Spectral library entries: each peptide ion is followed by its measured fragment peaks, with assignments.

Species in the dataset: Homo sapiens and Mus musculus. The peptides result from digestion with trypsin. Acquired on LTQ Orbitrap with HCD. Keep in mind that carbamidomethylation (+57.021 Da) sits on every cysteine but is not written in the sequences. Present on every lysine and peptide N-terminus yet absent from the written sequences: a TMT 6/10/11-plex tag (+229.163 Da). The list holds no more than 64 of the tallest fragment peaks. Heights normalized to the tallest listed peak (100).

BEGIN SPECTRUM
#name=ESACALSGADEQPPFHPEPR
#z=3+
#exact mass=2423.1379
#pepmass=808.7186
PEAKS
110.071(29) [immonium H]
120.081(8) [immonium F]
133.043(9) [immonium C(cam)]
145.061(7) [internal-SG]
147.696(5)
158.092(5) [y1-NH3]
175.119(23) [y1]
178.351(10)
187.071(5) [internal-AD]
195.112(6) [internal-PP]
212.139(10)
216.098(9) [internal-SGA]
217.082(6) [internal-DE-CO]
217.133(8)
227.102(6) [internal-PE]
230.170(25) [cleaved tag]
235.118(8) [internal-HP]
240.097(5)
244.092(11) [internal-GAD]
245.076(15) [internal-DE]
255.145(32) [y2-NH3]
272.171(92) [y2]
285.134(6) [internal-FH]
293.655(7)
318.166(8) [y5(2+)]
329.173(8)
331.124(12) [internal-SGAD]
331.217(8) [a1]
342.181(9) [internal-PPF]
346.150(10)
359.212(19) [b1]
382.187(15) [internal-PFH]
418.249(5) [a2]
446.244(22) [b2]
451.245(19)
479.240(24) [internal-PPFH]
481.240(8) [y4-NH3]
488.752(5) [y8(2+)]
489.254(5) [y8(2+) M+1]
489.286(12) [a3]
498.266(54) [y4]
517.281(36) [b3]
534.308(7)
562.276(6)
586.302(33)
635.325(14) [y5]
649.316(27) [a4]
657.339(11)
677.311(82) [b4]
705.333(11) [internal-PPFHPE]
720.353(25) [a5]
748.348(100) [b5]
782.392(9) [y6]
833.436(11) [a6]
861.431(32) [b6]
879.445(28) [y7]
930.451(5) [b7-H2O]
948.462(14) [b7]
959.472(7) [y8-NH3]
976.497(46) [y8]
1005.485(11) [b8]
1076.521(5) [b9]
1087.530(6) [y9-NH3]
1191.548(14) [b10]
END SPECTRUM
Confidence in the match: 0.99

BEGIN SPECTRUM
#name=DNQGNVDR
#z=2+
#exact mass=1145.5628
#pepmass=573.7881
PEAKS
112.087(7) [immonium R-NH3]
116.070(5)
158.056(4)
158.092(13) [y1-NH3]
172.071(3) [internal-GN]
175.119(100) [y1]
178.345(3)
178.351(6)
188.159(4)
210.025(4)
230.170(22) [cleaved tag]
243.109(3) [internal-NQ]
247.197(3)
248.180(3)
255.108(4)
273.119(14) [y2-NH3]
273.212(7)
283.103(3)
290.146(5) [y2]
294.153(4)
300.130(3) [internal-NQG]
322.664(3)
345.197(22) [b1]
348.661(3)
357.175(3)
358.229(3)
361.183(7)
372.188(3) [y3-NH3]
389.214(3) [y3]
431.245(5) [a2]
459.240(17) [b2]
476.267(9)
486.230(5) [y4-NH3]
486.287(3)
559.303(9) [a3]
560.278(10) [y5]
564.783(5) [precursor-H2O(2+)]
565.275(11) [precursor-NH3(2+)]
587.298(15) [b3]
627.293(3) [b4-NH3]
644.320(19) [b4]
661.346(4)
671.310(3) [y6-NH3]
688.336(5) [y6]
713.341(4)
730.367(11) [a5]
741.336(6) [b5-NH3]
758.362(45) [b5]
759.349(4)
785.351(8) [y7-NH3]
786.402(5)
802.379(46) [y7]
829.436(7) [a6]
857.431(8) [b6]
900.380(3)
917.406(9)
955.430(6) [b7-NH3]
971.421(7)
972.456(21) [b7]
973.445(3)
974.429(3)
988.444(26)
989.443(66)
992.451(20)
END SPECTRUM
Confidence in the match: 0.99

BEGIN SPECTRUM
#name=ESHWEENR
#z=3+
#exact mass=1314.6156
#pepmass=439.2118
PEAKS
110.071(52) [immonium H]
111.055(4)
112.087(3) [immonium R-NH3]
115.087(2)
116.071(2)
132.081(9)
157.072(2)
158.092(8) [y1-NH3]
159.092(100) [immonium W]
170.060(19)
173.149(2)
175.119(21) [y1]
178.350(3)
179.092(4)
195.076(3)
197.103(5) [internal-SH-CO]
212.103(4)
213.087(3)
216.102(4)
225.098(4) [internal-SH]
226.082(2)
230.170(18) [cleaved tag]
231.097(3) [internal-EE-CO]
238.082(3)
241.082(4) [internal-EE-H2O]
254.124(2)
255.108(9)
259.092(2) [internal-EE]
269.152(6)
271.107(2)
272.135(15) [y2-NH3]
278.158(32)
288.134(2) [internal-WE-CO]
289.162(27) [y2]
292.155(3) [b3(2+)]
299.102(3)
316.129(3) [internal-WE]
323.135(2)
331.218(17) [a1]
355.124(2)
359.213(46) [b1]
366.140(4)
383.167(2)
385.194(2) [b4(2+)]
400.193(5) [y3-H2O]
401.178(3) [y3-NH3]
402.255(2)
416.234(3)
418.204(15) [y3]
418.250(26) [a2]
428.234(11) [b2-H2O]
445.261(5)
446.245(53) [b2]
512.210(2)
529.236(9) [y4-H2O]
530.220(3) [y4-NH3]
537.298(3)
547.246(30) [y4]
555.308(25) [a3]
565.293(4) [b3-H2O]
583.303(20) [b3]
699.273(2)
716.299(3) [y5-NH3]
733.325(22) [y5]
END SPECTRUM
Confidence in the match: 0.99